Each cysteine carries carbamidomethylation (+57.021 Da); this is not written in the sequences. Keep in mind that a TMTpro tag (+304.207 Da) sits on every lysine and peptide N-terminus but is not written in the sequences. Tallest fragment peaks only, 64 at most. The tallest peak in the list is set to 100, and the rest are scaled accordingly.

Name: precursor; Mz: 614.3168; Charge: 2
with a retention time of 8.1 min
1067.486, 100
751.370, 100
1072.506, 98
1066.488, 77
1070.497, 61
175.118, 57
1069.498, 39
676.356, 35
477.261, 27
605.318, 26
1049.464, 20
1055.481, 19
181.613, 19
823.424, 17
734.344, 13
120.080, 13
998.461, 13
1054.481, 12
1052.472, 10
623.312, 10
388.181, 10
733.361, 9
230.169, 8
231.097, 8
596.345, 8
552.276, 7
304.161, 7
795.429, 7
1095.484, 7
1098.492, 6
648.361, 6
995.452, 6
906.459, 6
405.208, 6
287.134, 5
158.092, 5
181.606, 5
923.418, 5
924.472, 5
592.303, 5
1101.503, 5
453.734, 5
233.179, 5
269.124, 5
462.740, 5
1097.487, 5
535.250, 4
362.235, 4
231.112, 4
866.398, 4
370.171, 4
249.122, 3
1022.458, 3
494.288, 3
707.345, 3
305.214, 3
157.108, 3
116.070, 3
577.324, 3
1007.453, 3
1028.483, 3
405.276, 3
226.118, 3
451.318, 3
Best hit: GDQAFTER (confidence 99%)
Molecular formula: C46[13C]7H83N13[15N]2O18
Theoretical neutral mass: 1226.6216 Da
Intensity explained: 40%
Bonds covered: 7 of 7
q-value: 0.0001
Measured neutral mass: 1226.619 Da
Ion assignments: 751.370 y6, 175.118 y1, 676.356 b4, 477.261 b2, 605.318 b3, 823.424 b5, 734.344 y6-NH3, 120.080 F immonium, 623.312 y5, 388.181 y3-NH3, 733.361 y6-H2O, 552.276 y4, 304.161 y2, 795.429 a5, 648.361 a4, 906.459 b6-H2O, 405.208 y3, 287.134 y2-NH3, 158.092 y1-NH3, 924.472 b6, 535.250 y4-NH3, 362.235 b1, 866.398 y7, 305.214 cleaved tag, 157.108 y1-H2O, 577.324 a3

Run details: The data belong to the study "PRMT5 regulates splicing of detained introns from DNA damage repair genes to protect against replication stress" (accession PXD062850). Organism: Homo sapiens. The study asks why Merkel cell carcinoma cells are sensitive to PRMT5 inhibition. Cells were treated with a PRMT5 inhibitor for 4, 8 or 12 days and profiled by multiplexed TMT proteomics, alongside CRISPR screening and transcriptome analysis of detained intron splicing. Sample conditions: material: Merkel cell carcinoma cells. Proteolysis was carried out with trypsin. Recorded with HCD fragmentation (instrument: Orbitrap Eclipse).